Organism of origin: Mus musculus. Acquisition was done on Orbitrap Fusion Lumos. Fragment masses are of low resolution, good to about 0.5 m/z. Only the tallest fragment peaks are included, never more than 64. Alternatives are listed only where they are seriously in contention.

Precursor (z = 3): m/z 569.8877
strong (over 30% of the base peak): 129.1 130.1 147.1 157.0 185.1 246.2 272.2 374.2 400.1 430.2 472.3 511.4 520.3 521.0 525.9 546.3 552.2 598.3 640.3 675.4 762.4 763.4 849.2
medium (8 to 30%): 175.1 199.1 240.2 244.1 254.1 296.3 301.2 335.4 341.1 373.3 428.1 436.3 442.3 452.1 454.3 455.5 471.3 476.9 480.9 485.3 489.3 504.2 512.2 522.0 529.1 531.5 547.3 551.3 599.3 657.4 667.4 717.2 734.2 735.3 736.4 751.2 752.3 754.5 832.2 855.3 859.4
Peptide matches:
#1 EAHS(+79.97)DDNPSEGDGAVK (confidence 0.99)
PTMs: phosphorylation on S4 | Formula: C64H99N20O33P | Monoisotopic mass: 1706.6421 Da | Explained intensity: 30% | Cleavages seen: 10 of 15 | Order taken from the database: E1-A2, H3-D6, G13-A14
Explained peaks: 129.1 (y1-H2O), 147.1 (y1), 246.2 (y2), 374.2 (y4), 430.2 (y9++), 471.3 (y5-H2O), 489.3 (y5), 546.3 (y6), 675.4 (y7), 717.2 (b6-H2O), 735.3 (b6), 754.5 (y14++), 762.4 (y8), 832.2 (b7-NH3), 849.2 (b7), 859.4 (y9)